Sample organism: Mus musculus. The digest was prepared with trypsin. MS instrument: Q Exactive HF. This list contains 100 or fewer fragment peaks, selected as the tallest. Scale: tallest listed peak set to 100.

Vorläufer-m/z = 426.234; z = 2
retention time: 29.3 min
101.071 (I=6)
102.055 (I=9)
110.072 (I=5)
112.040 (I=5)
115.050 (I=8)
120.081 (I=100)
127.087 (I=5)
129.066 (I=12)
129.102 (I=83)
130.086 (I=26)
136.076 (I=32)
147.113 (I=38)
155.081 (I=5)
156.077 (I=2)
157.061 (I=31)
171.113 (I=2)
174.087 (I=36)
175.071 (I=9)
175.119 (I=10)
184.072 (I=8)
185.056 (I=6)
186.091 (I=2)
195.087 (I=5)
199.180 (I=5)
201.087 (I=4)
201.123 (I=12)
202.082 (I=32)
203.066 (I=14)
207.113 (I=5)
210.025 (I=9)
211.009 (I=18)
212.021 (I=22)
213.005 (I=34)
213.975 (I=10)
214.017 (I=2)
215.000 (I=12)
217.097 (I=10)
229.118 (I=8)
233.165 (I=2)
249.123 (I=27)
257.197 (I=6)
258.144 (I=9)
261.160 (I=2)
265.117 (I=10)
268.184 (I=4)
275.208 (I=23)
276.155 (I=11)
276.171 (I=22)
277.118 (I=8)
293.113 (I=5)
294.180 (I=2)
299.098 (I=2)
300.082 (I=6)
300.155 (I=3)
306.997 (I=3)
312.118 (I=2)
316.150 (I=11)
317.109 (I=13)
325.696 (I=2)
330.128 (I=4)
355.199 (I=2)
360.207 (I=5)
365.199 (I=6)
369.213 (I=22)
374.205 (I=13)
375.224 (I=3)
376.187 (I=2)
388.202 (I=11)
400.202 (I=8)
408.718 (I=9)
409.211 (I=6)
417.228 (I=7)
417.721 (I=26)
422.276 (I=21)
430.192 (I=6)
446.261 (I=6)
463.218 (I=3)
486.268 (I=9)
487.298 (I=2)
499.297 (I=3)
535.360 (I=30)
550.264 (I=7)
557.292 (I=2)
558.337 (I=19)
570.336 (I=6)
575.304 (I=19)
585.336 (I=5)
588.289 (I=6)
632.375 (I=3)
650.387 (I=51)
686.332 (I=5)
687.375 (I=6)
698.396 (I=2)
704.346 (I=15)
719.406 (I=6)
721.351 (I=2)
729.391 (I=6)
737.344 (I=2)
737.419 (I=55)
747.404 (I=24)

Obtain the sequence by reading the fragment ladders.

Precursor at m/z 426.234 and 2+, hence neutral mass 850.453 Da.

From a start of water plus a proton (19.018), the y ions read from the C-terminal end:
y1 147.113: +128.095 = K
y2 275.208: +128.095 = K
y3 422.276: +147.068 = F
y4 535.360: +113.084 = L/I
y5 650.387: +115.027 = D
y6 737.419: +87.032 = S
Remaining mass between the last y ion and MH+: 114.04 = N

b series, N-terminal end first, starting from the mass of a proton (1.007):
b2 202.082: +201.075 = perhaps N + S (order unknown)
b3 317.109: +115.027 = D
b4 430.192: +113.083 = L/I
Final b -> MH+ less water: 403.26 = a gap, not read here

NSDLFKK is the matched peptide, and its calculated mass is 850.455 Da. Caveat: nothing in these steps tells L from I.

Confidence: 0.99
Fragment matches:
m/z 147.113: y1
m/z 275.208: y2
m/z 422.276: y3
m/z 535.360: y4
m/z 268.184: y4²⁺
m/z 650.387: y5
m/z 325.696: y5²⁺
m/z 737.419: y6
m/z 369.213: y6²⁺
m/z 202.082: b2
m/z 317.109: b3
m/z 430.192: b4
m/z 129.102: y1-H2O
m/z 130.086: y1-NH3
m/z 257.197: y2-H2O
m/z 632.375: y5-H2O
m/z 719.406: y6-H2O
m/z 360.207: y6-H2O²⁺
m/z 184.072: b2-H2O
m/z 185.056: b2-NH3
m/z 299.098: b3-H2O
m/z 300.082: b3-NH3
m/z 174.087: a2
m/z 417.228: precursor-H2O²⁺
m/z 417.721: precursor-NH3²⁺
m/z 175.071: int SD-CO
m/z 201.123: int DL-CO
m/z 203.066: int SD
m/z 229.118: int DL
m/z 233.165: int LF-CO
m/z 261.160: int LF
m/z 276.171: int FK
m/z 316.150: int SDL
m/z 376.187: int DLF
m/z 463.218: int SDLF
m/z 120.081: imm(F)